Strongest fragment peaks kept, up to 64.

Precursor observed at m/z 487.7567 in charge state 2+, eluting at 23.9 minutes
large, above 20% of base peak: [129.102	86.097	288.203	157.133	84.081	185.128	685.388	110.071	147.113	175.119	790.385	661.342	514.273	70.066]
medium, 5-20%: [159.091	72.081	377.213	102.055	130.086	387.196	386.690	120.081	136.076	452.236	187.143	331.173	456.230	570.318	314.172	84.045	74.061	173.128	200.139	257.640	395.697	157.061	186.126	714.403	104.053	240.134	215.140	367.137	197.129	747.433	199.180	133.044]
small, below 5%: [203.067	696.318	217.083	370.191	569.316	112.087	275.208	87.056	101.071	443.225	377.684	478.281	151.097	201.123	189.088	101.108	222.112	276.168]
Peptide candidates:
1. ALEFHTTR (very high, 99%)
Molecular formula: C43H67N13O13
Theoretical neutral mass: 973.4981 Da
Matched intensity: 45%
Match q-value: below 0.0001
Observed mass: 973.499 Da
Labelled peaks: 175.119 (y1) | 276.168 (y2) | 377.213 (y3) | 514.273 (y4) | 257.640 (y4²⁺) | 661.342 (y5) | 331.173 (y5²⁺) | 790.385 (y6) | 395.697 (y6²⁺) | 452.236 (y7²⁺) | 185.128 (b2) | 314.172 (b3) | 386.690 (y6-H2O²⁺) | 443.225 (b4-H2O) | 157.133 (a2) | 74.061 (imm(T)) | 84.045 (imm(E-H2O)) | 86.097 (imm(L/I)) | 102.055 (imm(E)) | 110.071 (imm(H)) | 112.087 (imm(R-NH3)) | 120.081 (imm(F))

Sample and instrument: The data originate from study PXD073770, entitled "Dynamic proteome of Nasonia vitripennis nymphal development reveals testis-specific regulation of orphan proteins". Source organism: Nasonia vitripennis. Proteolysis was carried out with trypsin. Tandem mass spectra were obtained on Q Exactive HF.